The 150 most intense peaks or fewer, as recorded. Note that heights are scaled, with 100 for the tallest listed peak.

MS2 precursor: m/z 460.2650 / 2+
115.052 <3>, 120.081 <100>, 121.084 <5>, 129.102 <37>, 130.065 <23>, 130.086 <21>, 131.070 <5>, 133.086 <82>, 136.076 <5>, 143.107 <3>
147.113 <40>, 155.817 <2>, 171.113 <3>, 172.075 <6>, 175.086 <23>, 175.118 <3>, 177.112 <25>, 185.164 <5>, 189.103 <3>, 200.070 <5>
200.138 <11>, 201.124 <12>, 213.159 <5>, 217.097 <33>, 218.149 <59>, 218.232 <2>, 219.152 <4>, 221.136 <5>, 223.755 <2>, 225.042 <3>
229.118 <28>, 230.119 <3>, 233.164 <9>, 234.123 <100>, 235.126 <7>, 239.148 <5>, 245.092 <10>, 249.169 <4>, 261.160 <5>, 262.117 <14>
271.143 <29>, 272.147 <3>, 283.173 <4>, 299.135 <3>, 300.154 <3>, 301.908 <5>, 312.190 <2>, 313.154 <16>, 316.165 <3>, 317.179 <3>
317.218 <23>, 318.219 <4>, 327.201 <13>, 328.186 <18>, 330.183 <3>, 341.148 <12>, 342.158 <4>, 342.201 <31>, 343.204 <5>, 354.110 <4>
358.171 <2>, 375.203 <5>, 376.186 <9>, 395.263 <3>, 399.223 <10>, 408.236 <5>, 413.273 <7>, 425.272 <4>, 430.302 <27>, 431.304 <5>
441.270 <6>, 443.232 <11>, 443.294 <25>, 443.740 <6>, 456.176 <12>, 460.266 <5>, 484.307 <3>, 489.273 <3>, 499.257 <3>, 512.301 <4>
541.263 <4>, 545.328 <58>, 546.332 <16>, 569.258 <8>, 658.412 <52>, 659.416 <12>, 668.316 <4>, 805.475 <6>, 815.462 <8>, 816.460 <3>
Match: NFLDLVAK
P(correct): 65%
Competing matches: NFIDLVAK (prob. 30%)
These differ only by I and L, which have the same mass.
Measured neutral mass: 918.515 Da
Fragment annotation (first sequence):
120.081	immonium F
121.084	immonium F isotope
129.102	y1-H2O
130.086	y1-NH3
147.113	y1
171.113	int VA
185.164	int LV-CO
200.138	y2-H2O
201.124	y2-NH3
213.159	int LV
218.149	y2
219.152	y2 isotope
229.118	int LD
230.119	int LD isotope
233.164	int FL-CO
234.123	a2
235.126	a2 isotope
245.092	b2-NH3
261.160	int FL
262.117	b2
317.218	y3
318.219	y3 isotope
328.186	int DLV
342.201	int LDL
343.204	int LDL isotope
375.203	b3
376.186	int FLD
399.223	int DLVA
413.273	y4-NH3
430.302	y4
431.304	y4 isotope
441.270	int LDLV
460.266	prec^2+
489.273	int FLDL
545.328	y5
546.332	y5 isotope
658.412	y6
659.416	y6 isotope
805.475	y7

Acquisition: The protease used was trypsin. Spectra were recorded on Q Exactive using HCD fragmentation.